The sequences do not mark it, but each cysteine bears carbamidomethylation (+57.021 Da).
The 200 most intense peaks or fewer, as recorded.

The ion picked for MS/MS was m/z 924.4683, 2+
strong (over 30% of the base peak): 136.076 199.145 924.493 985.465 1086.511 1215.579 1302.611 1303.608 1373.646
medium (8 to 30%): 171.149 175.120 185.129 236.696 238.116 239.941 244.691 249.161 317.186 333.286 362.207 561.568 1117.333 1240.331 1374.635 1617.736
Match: VVYLASETFNYSAIDR
Confidence: very high, 99%
PTMs: none
Chemical formula: C84H126N20O27
Calculated mass: 1846.9101 Da
Mass error: +6.4 ppm
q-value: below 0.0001
Source protein: Phosphatidylinositol 4-kinase type 2-alpha (Pi4k2a, Q2TBE6)
Position in protein: 213-228
Taxon: Mus musculus
Residues whose order the peaks leave open: F9-D15
Ions assigned:
- imm(Y), 136.076
- a2, 171.149
- y1, 175.120
- internal LA, 185.129
- b2, 199.145
- b3, 362.207
- y8, 985.465
- y9, 1086.511
- y10, 1215.579
- y11, 1302.611
- y11 M+1, 1303.608
- y12, 1373.646

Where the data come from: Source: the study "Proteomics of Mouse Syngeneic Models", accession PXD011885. Species sampled: Mus musculus. Conditions of this sample: strain: RENCA; tumor type: renal cancer; extract: membrane-enriched fraction. Enzyme: trypsin. Instrument: Q Exactive; fragmentation: HCD.